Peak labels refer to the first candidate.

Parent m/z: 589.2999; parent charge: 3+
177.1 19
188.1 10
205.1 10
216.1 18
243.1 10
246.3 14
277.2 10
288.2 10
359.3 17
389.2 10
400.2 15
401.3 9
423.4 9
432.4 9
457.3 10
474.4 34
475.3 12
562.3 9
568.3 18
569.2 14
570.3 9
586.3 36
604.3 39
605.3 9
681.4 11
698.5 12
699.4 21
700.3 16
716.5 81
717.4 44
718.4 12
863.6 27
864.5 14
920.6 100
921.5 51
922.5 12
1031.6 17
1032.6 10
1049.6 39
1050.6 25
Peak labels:
| m/z | ion |
|---|---|
| 246.3 | y2 |
| 359.3 | y3 |
| 474.4 | y4 |
| 716.5 | y6 |
| 863.6 | y7 |
| 432.4 | y7^2 |
| 920.6 | y8 |
| 1049.6 | y9 |
| 216.1 | b2 |
| 604.3 | b6 |
| 698.5 | y6-H2O |
| 1031.6 | y9-H2O |
| 400.2 | b4-H2O |
| 586.3 | b6-H2O |
| 188.1 | a2 |
| 457.3 | b5-H2O or y4-NH3 |
| 699.4 | b7-H2O or y6-NH3 |
| 605.3 | b6 13C |
| 864.5 | y7 13C |
| 921.5 | y8 13C |
| 1032.6 | y9-H2O 13C |
Proposed peptide: NTTTGEIEGFEIDLVK, probability 0.99
Modified residues: none
Molecular formula: C77H124N18O29
Calculated monoisotopic mass: 1764.8782 Da
Mass error: -0.2 ppm
Bond coverage: 9 of 15
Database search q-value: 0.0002
Neutral mass: 1764.878 Da

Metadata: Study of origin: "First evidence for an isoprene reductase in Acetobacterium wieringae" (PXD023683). Conditions of this sample: organism: enrichment culture (Acetobacterium wieringae and Comamonas sp.); material: cells; medium: H2/bicarbonate minimal medium; treatment: no isoprene; time: 10 days. Digest: trypsin. Peptides were fragmented with HCD and the spectra were recorded on Orbitrap Fusion Lumos. Expect fragment mass errors of up to 0.5 m/z.